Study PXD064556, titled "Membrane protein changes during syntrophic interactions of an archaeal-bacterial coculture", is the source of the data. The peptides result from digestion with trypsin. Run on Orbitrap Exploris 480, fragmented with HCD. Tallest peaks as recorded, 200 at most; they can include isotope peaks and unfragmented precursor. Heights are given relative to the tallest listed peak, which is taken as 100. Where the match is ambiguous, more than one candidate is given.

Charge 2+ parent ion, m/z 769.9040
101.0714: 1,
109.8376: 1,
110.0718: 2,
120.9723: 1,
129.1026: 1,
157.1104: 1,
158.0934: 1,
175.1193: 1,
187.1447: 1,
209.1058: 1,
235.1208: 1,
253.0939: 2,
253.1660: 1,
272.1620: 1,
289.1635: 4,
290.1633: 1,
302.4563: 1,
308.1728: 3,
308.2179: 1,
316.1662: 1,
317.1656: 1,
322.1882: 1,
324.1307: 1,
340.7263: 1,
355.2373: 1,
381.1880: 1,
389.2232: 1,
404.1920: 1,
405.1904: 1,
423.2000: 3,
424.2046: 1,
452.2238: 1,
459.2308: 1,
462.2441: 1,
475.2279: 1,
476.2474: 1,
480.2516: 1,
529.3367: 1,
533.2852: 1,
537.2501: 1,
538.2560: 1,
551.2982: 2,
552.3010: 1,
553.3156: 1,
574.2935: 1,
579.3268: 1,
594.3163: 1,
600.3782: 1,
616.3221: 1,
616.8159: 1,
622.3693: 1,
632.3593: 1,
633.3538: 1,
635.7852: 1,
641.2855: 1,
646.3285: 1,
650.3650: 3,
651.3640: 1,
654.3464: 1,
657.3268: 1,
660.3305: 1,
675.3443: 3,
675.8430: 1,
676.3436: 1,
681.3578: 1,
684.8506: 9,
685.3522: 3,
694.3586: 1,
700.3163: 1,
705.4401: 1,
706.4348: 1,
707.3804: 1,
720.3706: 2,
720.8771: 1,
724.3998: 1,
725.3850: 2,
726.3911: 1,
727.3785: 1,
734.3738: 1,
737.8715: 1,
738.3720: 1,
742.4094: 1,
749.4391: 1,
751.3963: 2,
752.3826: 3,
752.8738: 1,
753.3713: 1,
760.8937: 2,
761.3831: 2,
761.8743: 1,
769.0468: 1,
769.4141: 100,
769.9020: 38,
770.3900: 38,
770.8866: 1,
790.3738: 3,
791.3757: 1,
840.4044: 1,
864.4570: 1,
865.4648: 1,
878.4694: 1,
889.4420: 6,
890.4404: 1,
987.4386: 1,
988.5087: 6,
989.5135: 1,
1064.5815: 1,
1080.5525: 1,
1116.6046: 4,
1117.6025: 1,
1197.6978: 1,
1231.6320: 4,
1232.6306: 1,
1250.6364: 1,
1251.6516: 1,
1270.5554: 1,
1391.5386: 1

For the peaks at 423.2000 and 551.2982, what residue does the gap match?
Measured gap 128.0982 versus residue mass 128.0950: a match to lysine (K).

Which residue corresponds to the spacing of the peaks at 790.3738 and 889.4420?
Observed 99.0682, residue mass 99.0684, matched to valine (V).

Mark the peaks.
H immonium 110.0718 | y1-H2O 157.1104 | y1-NH3 158.0934 | y1 175.1193 | int AH 209.1058 | int HD 253.0939 | int TVA 272.1620 | y3 289.1635 | b3-H2O 290.1633 | b3 308.1728 | int AHD 324.1307 | int HDK 381.1880 | y4 404.1920 | b4-H2O 405.1904 | b4 423.2000 | b4 isotope 424.2046 | int AHDK 452.2238 | y5 475.2279 | b5-H2O 533.2852 | b5 551.2982 | b5 isotope 552.3010 | y6 574.2935 | y12^2 616.3221 | b12-H2O^2 616.8159 | a6 622.3693 | b6-H2O 632.3593 | b6 650.3650 | b6 isotope 651.3640 | y7-H2O 657.3268 | y7 675.3443 | y7 isotope 676.3436 | y13^2 684.8506 | y13^2 isotope 685.3522 | y14^2 720.3706 | y14^2 isotope 720.8771 | b7 749.4391 | parent-H2O^2 760.8937 | parent-NH3^2 761.3831 | parent^2 769.9020 | y8 790.3738 | y8 isotope 791.3757 | b8 864.4570 | b8 isotope 865.4648 | y9 889.4420 | y9 isotope 890.4404 | y10 988.5087 | y10 isotope 989.5135 | b10 1064.5815 | y11 1116.6046 | y11 isotope 1117.6025 | y12 1231.6320 | y12 isotope 1232.6306 | b12 1250.6364

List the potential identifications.
#1 VAHDKVVDTVAN(deam)GGR	almost certain, 99%

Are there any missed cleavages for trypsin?
Yes: after K5 (1 in all).